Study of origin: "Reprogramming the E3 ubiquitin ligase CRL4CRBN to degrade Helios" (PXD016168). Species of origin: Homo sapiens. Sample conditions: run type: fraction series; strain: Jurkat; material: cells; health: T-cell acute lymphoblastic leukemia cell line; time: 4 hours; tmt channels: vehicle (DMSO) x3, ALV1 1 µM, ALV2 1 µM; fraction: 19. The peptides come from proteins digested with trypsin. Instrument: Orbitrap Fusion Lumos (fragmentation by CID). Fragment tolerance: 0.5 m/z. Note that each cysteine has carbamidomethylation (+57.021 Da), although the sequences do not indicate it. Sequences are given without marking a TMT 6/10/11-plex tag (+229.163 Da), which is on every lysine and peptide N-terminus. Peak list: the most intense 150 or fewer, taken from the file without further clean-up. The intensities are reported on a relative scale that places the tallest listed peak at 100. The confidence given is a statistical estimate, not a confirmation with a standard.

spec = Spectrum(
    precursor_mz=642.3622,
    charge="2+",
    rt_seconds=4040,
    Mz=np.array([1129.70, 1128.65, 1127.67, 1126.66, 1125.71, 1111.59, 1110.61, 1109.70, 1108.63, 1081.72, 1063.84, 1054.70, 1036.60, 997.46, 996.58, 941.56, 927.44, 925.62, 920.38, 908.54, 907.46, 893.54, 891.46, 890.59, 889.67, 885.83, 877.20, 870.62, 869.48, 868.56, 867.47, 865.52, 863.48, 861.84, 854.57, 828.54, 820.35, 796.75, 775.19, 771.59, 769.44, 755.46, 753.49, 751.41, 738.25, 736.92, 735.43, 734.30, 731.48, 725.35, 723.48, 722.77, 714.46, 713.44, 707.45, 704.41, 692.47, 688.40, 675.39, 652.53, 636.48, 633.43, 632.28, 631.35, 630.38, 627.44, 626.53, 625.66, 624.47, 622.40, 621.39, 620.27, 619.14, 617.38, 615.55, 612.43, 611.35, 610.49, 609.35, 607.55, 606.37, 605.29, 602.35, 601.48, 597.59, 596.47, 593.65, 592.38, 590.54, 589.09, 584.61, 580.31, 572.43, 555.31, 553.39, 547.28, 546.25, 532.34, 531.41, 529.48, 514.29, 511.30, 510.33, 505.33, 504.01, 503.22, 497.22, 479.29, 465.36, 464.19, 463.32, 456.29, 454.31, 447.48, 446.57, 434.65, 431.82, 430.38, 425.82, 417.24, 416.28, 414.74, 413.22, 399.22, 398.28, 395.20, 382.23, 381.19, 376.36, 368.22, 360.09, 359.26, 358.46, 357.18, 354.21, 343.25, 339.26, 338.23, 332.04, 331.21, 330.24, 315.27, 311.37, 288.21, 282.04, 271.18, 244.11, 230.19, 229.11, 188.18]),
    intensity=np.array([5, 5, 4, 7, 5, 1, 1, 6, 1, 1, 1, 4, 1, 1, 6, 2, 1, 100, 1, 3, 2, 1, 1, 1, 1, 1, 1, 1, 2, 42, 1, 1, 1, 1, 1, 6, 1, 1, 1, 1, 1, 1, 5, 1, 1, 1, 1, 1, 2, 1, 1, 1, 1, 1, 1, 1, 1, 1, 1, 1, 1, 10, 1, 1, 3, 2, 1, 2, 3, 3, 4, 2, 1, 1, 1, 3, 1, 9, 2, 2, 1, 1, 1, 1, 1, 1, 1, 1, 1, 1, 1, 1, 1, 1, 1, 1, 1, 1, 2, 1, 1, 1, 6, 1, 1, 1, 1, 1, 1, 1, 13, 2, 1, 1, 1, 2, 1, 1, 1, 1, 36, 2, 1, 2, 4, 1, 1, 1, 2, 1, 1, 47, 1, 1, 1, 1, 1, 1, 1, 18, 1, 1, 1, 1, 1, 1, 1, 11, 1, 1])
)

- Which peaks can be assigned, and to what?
  331.21 a1, 359.26 b1, 360.09 b1 isotope, 398.28 y3-H2O, 416.28 y3, 417.24 y3 isotope, 456.29 b2, 463.32 y8++, 531.41 y4, 532.34 y4 isotope, 612.43 a4, 633.43 precursor-H2O++, 731.48 y6, 753.49 b5, 828.54 y7, 868.56 b6, 869.48 b6 isotope, 908.54 y8-NH3, 925.62 y8, 996.58 b7, 997.46 b7 isotope, 1109.70 b8, 1110.61 b8 isotope

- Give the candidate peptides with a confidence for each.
  EPPSLDQLR
Est. probability: 99%
Not ruled out: none found

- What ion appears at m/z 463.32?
  Peak m/z 463.32 -> y8++: the last 8 residues (PPSLDQLR), charge 2+.

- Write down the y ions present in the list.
  y3, y4, y6, y7 and y8.

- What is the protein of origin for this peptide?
  Leukocyte receptor cluster member 1 (LENG1, Q96BZ8), residues 192 to 200.

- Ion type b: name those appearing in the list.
  b1, b2, b5, b6, b7 and b8.